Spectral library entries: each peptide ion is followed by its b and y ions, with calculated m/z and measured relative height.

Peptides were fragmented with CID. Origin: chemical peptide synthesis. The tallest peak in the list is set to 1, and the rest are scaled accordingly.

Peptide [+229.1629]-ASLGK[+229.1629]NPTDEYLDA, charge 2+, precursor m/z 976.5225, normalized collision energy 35
1651.838	0.010 (y13)
1451.722	0.020 (y11)
1342.773	0.020 (b9)
1227.746	0.010 (b8)
1029.646	0.090 (b6)
931.999	1.000 (b13++)
923.399	0.090 (y8)
915.603	0.040 (b5)
874.485	0.260 (b12++)
826.346	0.010 (y7)
817.943	0.310 (b11++)
736.411	0.250 (b10++)
671.890	0.650 (b9++)
614.377	0.030 (b8++)
501.323	0.030 (b3)
388.239	0.010 (b2)
301.207	0.010 (b1)

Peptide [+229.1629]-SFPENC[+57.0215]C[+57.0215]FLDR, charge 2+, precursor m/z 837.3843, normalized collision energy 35
1499.650	0.670 (b10)
1384.623	0.080 (b9)
1357.566	0.290 (y10)
1271.539	0.100 (b8)
1210.498	1.000 (y9)
1124.470	0.100 (b7)
1113.445	0.040 (y8)
984.403	0.350 (y7)
964.440	0.080 (b6)
870.360	0.100 (y6)
710.329	0.070 (y5)
690.366	0.360 (b4)
679.287	0.180 (y10++)
605.753	0.040 (y9++)
561.323	0.050 (b3)
550.298	0.050 (y4)
464.271	0.470 (b2)
435.683	0.020 (y6++)
403.230	0.020 (y3)
317.202	0.250 (b1)
290.146	0.030 (y2)

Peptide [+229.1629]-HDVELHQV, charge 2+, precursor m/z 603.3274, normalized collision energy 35
960.510	0.390 (b6)
839.426	0.020 (y7)
823.451	0.640 (b5)
724.399	0.110 (y6)
710.367	0.500 (b4)
625.330	0.020 (y5)
581.324	0.110 (b3)
544.788	1.000 (b7++)
496.288	0.180 (y4)
482.256	0.280 (b2)
480.759	0.450 (b6++)
412.229	0.040 (b5++)
383.204	0.140 (y3)
367.229	0.030 (b1)
355.687	0.020 (b4++)
248.648	0.030 (y4++)
246.145	0.080 (y2)

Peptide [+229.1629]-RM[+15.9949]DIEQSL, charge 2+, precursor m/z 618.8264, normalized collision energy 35
1018.519	0.131 (b6)
890.460	0.179 (b5)
851.382	0.024 (y7)
761.418	0.119 (b4)
648.334	0.786 (b3)
589.319	0.381 (y5)
553.279	1.000 (b7++)
533.307	0.036 (b2)
509.763	0.929 (b6++)
476.235	0.048 (y4)
445.734	0.798 (b5++)
386.271	0.119 (b1)
381.212	0.107 (b4++)
347.193	0.119 (y3)
219.134	0.095 (y2)

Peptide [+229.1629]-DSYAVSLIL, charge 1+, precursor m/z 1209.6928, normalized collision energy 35
1078.598	1.000 (b8)
965.514	0.510 (b7)
852.430	0.280 (b6)
765.398	0.370 (b5)
666.330	0.240 (b4)
595.292	0.100 (b3)
432.229	0.020 (b2)

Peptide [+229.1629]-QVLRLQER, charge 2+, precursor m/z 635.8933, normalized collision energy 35
1096.668	1.000 (b7)
967.625	0.100 (b6)
913.558	0.067 (y7)
839.566	0.067 (b5)
814.489	0.067 (y6)
726.482	0.100 (b4)
570.381	0.200 (b3)
548.837	0.700 (b7++)
545.304	0.200 (y4)
484.316	0.100 (b6++)
457.297	0.133 (b2)
432.220	0.067 (y3)
420.287	0.033 (b5++)
363.745	0.067 (b4++)
358.229	0.167 (b1)

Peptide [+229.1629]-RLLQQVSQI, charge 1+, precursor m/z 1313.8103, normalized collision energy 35
1182.716	1.000 (b8)
1054.657	0.461 (b7)
967.625	0.167 (b6)
928.546	0.026 (y8)
868.557	0.231 (b5)
740.498	0.410 (b4)
612.439	0.154 (b3)
574.320	0.013 (y5)
499.355	0.051 (b2)
386.271	0.051 (b1)

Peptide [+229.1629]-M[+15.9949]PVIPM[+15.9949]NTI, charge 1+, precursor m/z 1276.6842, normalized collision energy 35
1145.590	0.060 (b8)
1044.542	0.040 (b7)
930.499	0.010 (b6)
900.486	0.330 (y8)
704.365	0.040 (y6)
686.411	1.000 (b4)
591.281	0.210 (y5)
573.327	0.140 (b3)
377.206	0.030 (b1)

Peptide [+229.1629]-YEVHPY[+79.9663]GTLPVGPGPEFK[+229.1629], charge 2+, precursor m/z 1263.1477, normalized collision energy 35
1904.951	0.050 (y15)
1776.856	0.040 (b14)
1767.892	0.390 (y14)
1719.834	0.030 (b13)
1670.839	0.330 (y13)
1622.782	0.140 (b12)
1565.760	0.280 (b11)
1466.692	0.050 (b10)
1427.810	0.050 (y12)
1370.788	0.230 (y11)
1369.639	0.280 (b9)
1269.740	0.030 (y10)
1156.656	1.000 (y9)
1155.507	0.090 (b7)
1098.486	0.060 (b6)
1075.514	0.070 (b17++)
1067.035	0.040 (y17++)
1059.604	0.110 (y8)
1002.513	0.060 (y16++)
1001.979	0.050 (b16++)
960.535	0.750 (y7)
952.979	0.040 (y15++)
937.458	0.030 (b15++)
903.514	0.330 (y6)
888.932	0.020 (b14++)
884.450	0.070 (y14++)
860.421	0.040 (b13++)
855.456	0.030 (b5)
835.923	0.020 (y13++)
811.895	0.010 (b12++)
806.461	0.060 (y5)
783.384	0.010 (b11++)
758.403	0.830 (b4)
749.440	0.140 (y4)
733.850	0.040 (b10++)
714.408	0.050 (y12++)
685.898	0.030 (y11++)
685.323	0.020 (b9++)
635.374	0.010 (y10++)
621.345	0.300 (b3)
578.832	0.010 (y9++)
523.344	0.180 (y2)
522.276	0.330 (b2)
393.234	0.050 (b1)
376.276	0.070 (y1)